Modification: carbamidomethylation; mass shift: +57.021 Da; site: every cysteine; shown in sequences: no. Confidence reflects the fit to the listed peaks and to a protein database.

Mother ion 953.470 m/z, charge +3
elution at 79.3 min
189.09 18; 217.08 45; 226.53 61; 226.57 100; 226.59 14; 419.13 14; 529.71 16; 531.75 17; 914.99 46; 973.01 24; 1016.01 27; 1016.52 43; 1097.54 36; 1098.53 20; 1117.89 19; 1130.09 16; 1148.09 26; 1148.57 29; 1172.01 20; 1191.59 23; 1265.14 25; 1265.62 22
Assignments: a2 = 189.09, b2 = 217.08, y16^2+ = 914.99, y18^2+ = 1016.01, y18^2+ 13C = 1016.52, y19^2+ = 1097.54, y20^2+ = 1148.09, y21^2+ = 1191.59, y22^2+ = 1265.14
First choice: SEIFSTYSDNQPGVLIQVYEGERAR
P(correct): 0.90
Calculated mass: 2857.3883 Da
Share of listed intensity explained: 44%
Cleavages seen: 7 of 24
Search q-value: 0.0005
From protein: Transcriptional coregulator SSA1 (DAEQUDRAFT_812313, A0A165PFM6)
Residues: 425-449
Order not fixed by the main ion series: S1-E2, S8-D9, N10-R25

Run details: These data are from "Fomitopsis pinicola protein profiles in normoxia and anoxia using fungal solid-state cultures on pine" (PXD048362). Sample source (organism): Fomitopsis pinicola. The digestion used trypsin. MS used: Orbitrap Exploris 480.